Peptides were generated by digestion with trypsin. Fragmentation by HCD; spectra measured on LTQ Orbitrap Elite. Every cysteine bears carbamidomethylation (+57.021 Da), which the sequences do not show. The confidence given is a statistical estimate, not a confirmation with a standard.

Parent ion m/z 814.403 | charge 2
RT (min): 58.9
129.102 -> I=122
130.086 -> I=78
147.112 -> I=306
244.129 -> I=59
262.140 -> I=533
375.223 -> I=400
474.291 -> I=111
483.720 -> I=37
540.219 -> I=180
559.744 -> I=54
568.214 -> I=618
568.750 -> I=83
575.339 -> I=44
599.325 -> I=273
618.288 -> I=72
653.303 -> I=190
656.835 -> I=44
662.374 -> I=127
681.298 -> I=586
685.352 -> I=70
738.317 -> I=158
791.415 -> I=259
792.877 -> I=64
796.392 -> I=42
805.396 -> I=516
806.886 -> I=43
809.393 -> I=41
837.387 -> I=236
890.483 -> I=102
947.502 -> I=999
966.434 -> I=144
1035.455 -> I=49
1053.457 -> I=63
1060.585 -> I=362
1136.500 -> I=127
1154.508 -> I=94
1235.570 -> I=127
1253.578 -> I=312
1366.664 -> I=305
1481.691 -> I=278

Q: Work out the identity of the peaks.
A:
| m/z | ion |
|---|---|
| 129.102 | y1-H2O |
| 130.086 | y1-NH3 |
| 147.112 | y1 |
| 244.129 | y2-H2O |
| 262.140 | y2 |
| 375.223 | y3 |
| 474.291 | y4 |
| 483.720 | b9^2 |
| 540.219 | a5 |
| 568.214 | b5 |
| 568.750 | b11-H2O^2 |
| 575.339 | y5 |
| 599.325 | y11^2 |
| 618.288 | b12-H2O^2 |
| 653.303 | a6 |
| 656.835 | y12^2 |
| 662.374 | y6 |
| 681.298 | b6 |
| 685.352 | y13^2 |
| 738.317 | b7 |
| 791.415 | y7 |
| 805.396 | parent-H2O^2 |
| 809.393 | a8 |
| 837.387 | b8 |
| 890.483 | y8 |
| 947.502 | y9 |
| 966.434 | b9 |
| 1035.455 | b10-H2O |
| 1053.457 | b10 |
| 1060.585 | y10 |
| 1136.500 | b11-H2O |
| 1154.508 | b11 |
| 1235.570 | b12-H2O |
| 1253.578 | b12 |
| 1366.664 | b13 |
| 1481.691 | b14 |

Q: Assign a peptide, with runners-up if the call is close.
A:
* [-17.0265]-QFGDHLGVESTVLDK (almost certain, 99%)

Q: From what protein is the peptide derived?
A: Pre-mRNA-splicing factor cwf4 (cwf4, P87312), residues 289 to 303.

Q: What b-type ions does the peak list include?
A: b5, b6, b7, b8, b9, b10, b11, b12, b13 and b14.

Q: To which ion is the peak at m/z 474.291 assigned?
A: m/z 474.291 is y4: the last 4 residues (VLDK), charge 1+.